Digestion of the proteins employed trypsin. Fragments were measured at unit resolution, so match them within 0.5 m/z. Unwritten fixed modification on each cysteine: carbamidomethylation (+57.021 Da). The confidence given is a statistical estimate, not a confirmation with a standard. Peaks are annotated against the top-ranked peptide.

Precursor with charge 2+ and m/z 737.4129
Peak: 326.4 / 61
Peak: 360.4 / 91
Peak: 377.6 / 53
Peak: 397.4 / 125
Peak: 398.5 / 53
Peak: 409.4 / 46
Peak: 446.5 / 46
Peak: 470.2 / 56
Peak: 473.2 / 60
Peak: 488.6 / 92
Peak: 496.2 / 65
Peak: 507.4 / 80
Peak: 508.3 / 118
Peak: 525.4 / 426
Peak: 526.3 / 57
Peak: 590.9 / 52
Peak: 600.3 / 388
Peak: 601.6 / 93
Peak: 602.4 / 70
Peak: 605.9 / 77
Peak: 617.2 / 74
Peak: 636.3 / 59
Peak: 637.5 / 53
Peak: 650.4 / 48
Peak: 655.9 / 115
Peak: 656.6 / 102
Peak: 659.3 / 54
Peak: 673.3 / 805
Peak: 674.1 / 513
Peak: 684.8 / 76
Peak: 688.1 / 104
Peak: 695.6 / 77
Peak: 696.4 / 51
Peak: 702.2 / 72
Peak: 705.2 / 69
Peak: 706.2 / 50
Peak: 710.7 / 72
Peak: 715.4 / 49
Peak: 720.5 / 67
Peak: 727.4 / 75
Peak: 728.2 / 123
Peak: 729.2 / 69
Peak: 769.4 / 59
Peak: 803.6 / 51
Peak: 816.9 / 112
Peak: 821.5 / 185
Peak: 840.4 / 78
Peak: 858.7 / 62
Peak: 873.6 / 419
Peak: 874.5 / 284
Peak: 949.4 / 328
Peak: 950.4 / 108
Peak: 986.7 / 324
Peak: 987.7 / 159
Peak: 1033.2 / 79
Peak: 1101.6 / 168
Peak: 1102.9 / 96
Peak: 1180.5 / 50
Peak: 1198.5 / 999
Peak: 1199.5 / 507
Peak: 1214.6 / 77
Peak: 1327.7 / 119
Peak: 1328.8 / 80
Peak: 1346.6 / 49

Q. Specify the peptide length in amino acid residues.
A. Number of residues: 13.

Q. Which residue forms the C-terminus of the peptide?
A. Lysine, i.e. K.

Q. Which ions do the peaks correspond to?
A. y5 at 525.4, y8 +GYQ at 873.6, y9 +I at 986.7, y10 +D at 1101.6, y11 +P at 1198.5, y12++ +F at 673.3, b4 at 488.6, b7 +IGY at 821.5, b8 +Q at 949.4, b11 +PPA at 1214.6, b12 +L at 1327.7, y5-H2O at 507.4, y5-NH3 at 508.3, b4-H2O at 470.2, b7-H2O at 803.6, y5 isotope at 526.3, y8 isotope at 874.5, b8 isotope at 950.4, y9 isotope at 987.7, y11 isotope at 1199.5, b12 isotope at 1328.8

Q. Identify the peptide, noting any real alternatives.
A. KFPDIGYQPPALK - firm, 99%

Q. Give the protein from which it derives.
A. glucan endo-1,3-beta-D-glucosidase (M408DRAFT_328467, A0A0C2XM67), residues 38 to 50.

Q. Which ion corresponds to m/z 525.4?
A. At m/z 525.4 the ion is y5, which denotes the last 5 residues (PPALK), charge 1+.

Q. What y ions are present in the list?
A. y5, y8, y9, y10, y11 and y12.

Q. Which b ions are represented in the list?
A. b4, b7, b8, b11 and b12.